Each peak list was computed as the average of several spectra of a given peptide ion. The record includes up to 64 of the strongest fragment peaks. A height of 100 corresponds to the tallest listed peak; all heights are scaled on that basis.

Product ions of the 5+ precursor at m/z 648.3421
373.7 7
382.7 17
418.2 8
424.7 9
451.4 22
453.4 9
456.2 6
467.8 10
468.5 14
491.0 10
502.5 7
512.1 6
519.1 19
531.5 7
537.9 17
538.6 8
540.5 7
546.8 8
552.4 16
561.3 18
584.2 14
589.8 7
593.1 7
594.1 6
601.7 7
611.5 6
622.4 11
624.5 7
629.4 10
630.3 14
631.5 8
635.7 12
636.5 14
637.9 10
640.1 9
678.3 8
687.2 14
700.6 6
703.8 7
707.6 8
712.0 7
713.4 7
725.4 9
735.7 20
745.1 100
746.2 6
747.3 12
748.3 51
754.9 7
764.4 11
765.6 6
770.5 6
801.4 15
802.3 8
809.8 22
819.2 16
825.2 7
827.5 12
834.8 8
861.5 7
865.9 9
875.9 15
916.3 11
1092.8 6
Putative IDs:
1. (+304.21)-YPIGVASEGDITELPGFEFFPDTK(+304.21): secure, 99%
Modified residues: an iTRAQ 8-plex tag on the N-terminus and an iTRAQ 8-plex tag on K24 | Intensity explained: 30% | Taxon: Arabidopsis thaliana | Residues the ladder does not order: P2-I3, G4-T12, P15-F20, P21-D22
Marked peaks:
| m/z | ion |
|---|---|
| 451.4 | y(1) |
| 552.4 | y(2) |
| 764.4 | y(4) |
| 382.7 | y(4)²⁺ |
| 745.1 | y(10)²⁺ |
| 801.4 | y(11)²⁺ |
| 865.9 | y(12)²⁺ |
| 468.5 | b(1) |
| 678.3 | b(3) |
| 819.2 | b(13)²⁺ |
| 765.6 | y(4) iso1 |

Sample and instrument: Derived from Arabidopsis thaliana. Fragment ions were generated by CID. Low-resolution MS/MS; allow 0.5 m/z on fragment masses.